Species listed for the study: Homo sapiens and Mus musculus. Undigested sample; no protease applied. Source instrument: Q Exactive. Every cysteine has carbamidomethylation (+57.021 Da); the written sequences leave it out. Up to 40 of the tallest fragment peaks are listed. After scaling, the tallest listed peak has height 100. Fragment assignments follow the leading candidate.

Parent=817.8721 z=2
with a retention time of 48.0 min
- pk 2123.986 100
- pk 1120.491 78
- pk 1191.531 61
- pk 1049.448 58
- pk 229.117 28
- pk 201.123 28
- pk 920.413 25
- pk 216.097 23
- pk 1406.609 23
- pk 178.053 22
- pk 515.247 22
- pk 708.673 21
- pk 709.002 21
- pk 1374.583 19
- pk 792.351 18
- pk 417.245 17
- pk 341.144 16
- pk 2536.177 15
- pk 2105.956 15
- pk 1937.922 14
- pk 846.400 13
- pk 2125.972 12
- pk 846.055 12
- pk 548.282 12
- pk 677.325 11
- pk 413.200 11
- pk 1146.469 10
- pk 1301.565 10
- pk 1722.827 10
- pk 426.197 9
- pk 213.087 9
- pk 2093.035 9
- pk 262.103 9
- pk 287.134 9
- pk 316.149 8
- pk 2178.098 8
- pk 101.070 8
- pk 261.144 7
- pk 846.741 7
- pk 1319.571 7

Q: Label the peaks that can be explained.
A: {"y2 +LE": 261.14, "y3 +R": 417.25, "y4 +M": 548.28, "y5 +E": 677.33, "y6 +D": 792.35, "y7 +Q": 920.41, "y8 +E": 1049.45, "y9 +A": 1120.49, "y10 +A": 1191.53, "y11 +Q": 1319.57, "y12 +S": 1406.61, "b2 +DL": 229.12, "b3 +S": 316.15, "b5 +QA": 515.25, "b12": 1374.58, "y11-H2O": 1301.57, "b4-H2O": 426.20, "a2": 201.12, "internal SQ": 216.10, "internal SQA": 287.13, "Q immonium": 101.07}

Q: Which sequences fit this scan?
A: DLSQAAEQDEMRLE - near certain, 99%